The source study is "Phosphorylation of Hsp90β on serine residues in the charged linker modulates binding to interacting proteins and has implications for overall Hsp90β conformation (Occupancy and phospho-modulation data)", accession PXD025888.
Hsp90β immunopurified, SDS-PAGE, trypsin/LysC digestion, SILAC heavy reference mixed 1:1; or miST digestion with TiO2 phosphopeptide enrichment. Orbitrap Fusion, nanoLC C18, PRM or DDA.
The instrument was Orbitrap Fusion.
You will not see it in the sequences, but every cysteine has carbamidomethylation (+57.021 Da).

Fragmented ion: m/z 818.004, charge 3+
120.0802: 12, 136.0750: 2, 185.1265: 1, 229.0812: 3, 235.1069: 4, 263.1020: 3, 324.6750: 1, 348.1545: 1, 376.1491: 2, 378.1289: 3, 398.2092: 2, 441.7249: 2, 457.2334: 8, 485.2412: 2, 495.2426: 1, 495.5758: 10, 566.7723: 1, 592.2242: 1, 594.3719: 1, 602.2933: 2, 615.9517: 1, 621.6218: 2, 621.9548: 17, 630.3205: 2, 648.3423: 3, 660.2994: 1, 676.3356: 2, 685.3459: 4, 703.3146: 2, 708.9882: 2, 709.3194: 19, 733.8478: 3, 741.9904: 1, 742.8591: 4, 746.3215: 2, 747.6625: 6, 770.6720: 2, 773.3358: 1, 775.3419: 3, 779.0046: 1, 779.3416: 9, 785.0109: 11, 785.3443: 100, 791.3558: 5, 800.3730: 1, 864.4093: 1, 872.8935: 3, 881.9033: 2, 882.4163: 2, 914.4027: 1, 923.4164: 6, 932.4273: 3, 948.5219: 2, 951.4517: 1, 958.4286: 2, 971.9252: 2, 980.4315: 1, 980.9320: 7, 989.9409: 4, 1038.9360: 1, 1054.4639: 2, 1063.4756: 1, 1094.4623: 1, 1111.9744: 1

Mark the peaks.
120.0802 (imm. F) | 136.0750 (imm. Y) | 185.1265 (y1) | 229.0812 (b2) | 235.1069 (internal-AY) | 263.1020 (internal-DF) | 324.6750 (y7-H3PO4²⁺) | 348.1545 (a3) | 376.1491 (b3) | 378.1289 (internal-DFD) | 398.2092 (y8-H3PO4²⁺) | 441.7249 (y9-H3PO4²⁺) | 485.2412 (y10-H3PO4²⁺) | 566.7723 (y11-H3PO4²⁺) | 592.2242 (b5) | 602.2933 (y12-H3PO4²⁺) | 648.3423 (y7-H3PO4) | 685.3459 (y13-H3PO4²⁺) | 742.8591 (y14-H3PO4²⁺) | 746.3215 (y7) | 785.3443 (prec-H3PO4³⁺) | 800.3730 (y15-H3PO4²⁺) | 881.9033 (y16-H3PO4²⁺) | 882.4163 (y16-H3PO4²⁺ 13C) | 932.4273 (y17-H3PO4²⁺) | 980.4315 (y9) | 989.9409 (y18-H3PO4²⁺) | 1038.9360 (y18²⁺) | 1063.4756 (y19-H3PO4²⁺)

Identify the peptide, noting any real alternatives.
(ac)-ADFDTYDDR(+10)AYSSFGGGR(+10)GS(ph)R(+10)
How sure: high, 98%

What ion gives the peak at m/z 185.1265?
m/z 185.1265 is due to y1, that is, the last residue (R), charge 1+.

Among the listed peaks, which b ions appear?
b2, b3 and b5.

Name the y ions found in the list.
y1, y7, y9 and y18.

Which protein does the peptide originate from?
Eukaryotic translation initiation factor 4H (EIF4H, Q15056), residues 2 to 22.